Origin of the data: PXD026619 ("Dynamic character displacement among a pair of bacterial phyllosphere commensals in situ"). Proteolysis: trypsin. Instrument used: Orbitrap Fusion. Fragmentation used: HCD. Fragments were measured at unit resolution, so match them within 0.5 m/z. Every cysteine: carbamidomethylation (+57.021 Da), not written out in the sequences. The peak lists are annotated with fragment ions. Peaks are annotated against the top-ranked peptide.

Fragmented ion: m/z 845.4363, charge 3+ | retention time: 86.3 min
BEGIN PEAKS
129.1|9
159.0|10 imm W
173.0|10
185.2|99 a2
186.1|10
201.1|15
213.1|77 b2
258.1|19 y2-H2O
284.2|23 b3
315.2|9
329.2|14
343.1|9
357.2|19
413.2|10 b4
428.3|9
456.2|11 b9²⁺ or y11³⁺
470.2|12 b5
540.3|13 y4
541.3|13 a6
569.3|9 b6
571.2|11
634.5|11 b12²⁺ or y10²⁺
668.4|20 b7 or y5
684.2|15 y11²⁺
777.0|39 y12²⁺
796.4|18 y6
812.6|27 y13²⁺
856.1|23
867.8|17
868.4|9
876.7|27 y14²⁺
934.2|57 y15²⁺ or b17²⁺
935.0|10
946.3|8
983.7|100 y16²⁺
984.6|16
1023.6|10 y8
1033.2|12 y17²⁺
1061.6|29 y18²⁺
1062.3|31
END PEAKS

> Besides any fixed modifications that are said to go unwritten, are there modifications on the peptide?
No, none.

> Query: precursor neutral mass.
Applying (m/z − 1.00728) × 3 yields 2533.287 Da.

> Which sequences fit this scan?
LVAEGVVDQAWVDENIKQYTTR - almost certain

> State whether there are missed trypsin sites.
The number of missed sites is 1: after K17.

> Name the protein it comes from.
2-oxoglutarate dehydrogenase E1 component (N4G62_02840, A0ABU5LM14, Sphingomonas sanguinis), residues 516 to 537.

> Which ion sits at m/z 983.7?
For m/z 983.7, the assignment is y16²⁺: the last 16 residues (VDQAWVDENIKQYTTR), charge 2+.